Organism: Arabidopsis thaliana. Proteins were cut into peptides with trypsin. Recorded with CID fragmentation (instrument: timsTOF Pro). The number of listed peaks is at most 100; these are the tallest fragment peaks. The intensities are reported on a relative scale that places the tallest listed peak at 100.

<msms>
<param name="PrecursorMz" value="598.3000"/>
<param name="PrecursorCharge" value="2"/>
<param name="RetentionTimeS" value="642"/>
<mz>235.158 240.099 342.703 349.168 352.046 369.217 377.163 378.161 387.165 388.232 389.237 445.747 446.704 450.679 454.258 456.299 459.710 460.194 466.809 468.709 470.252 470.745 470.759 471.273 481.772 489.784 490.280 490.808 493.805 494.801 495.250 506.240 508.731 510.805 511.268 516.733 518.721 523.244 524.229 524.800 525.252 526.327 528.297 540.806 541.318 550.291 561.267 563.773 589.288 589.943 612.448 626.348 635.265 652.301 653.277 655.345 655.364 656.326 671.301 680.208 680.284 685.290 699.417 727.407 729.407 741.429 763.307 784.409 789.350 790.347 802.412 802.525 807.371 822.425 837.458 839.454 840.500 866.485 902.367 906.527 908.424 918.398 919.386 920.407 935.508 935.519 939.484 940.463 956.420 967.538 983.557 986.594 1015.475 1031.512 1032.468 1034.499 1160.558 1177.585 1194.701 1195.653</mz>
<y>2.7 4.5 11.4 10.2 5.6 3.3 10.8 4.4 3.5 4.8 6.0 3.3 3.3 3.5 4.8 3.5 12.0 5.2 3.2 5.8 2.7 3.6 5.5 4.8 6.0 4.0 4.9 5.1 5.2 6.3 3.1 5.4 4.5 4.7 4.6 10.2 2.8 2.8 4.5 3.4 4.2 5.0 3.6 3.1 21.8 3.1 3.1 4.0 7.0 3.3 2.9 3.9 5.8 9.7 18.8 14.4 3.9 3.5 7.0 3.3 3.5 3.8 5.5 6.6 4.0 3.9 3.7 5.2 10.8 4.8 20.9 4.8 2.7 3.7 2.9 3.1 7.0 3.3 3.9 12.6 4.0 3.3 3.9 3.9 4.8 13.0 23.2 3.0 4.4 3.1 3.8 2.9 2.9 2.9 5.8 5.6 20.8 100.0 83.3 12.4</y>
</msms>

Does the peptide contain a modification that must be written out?
The answer is no.

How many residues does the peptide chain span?
Length: 9 residues.

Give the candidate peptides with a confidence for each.
QQHFEHELK, probability 99%

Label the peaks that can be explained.
b2-NH3 = 240.099, b3-NH3 = 377.163, y3 = 389.237, b7-H2O(2+) = 459.710, b7-NH3(2+) = 460.194, b7(2+) = 468.709, y7(2+) = 470.252, b8-NH3(2+) = 516.733, b4-H2O = 523.244, b4-NH3 = 524.229, b8(2+) = 525.252, precursor-H2O(2+) = 589.288, b5-H2O = 652.301, b5-NH3 = 653.277, y5 = 655.345, y6-H2O = 784.409, b6-H2O = 789.350, b6-NH3 = 790.347, y6 = 802.412, b6 = 807.371, b7-H2O = 918.398, b7-NH3 = 919.386, y7 = 939.484, b8-NH3 = 1032.468

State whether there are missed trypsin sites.
Count: 0.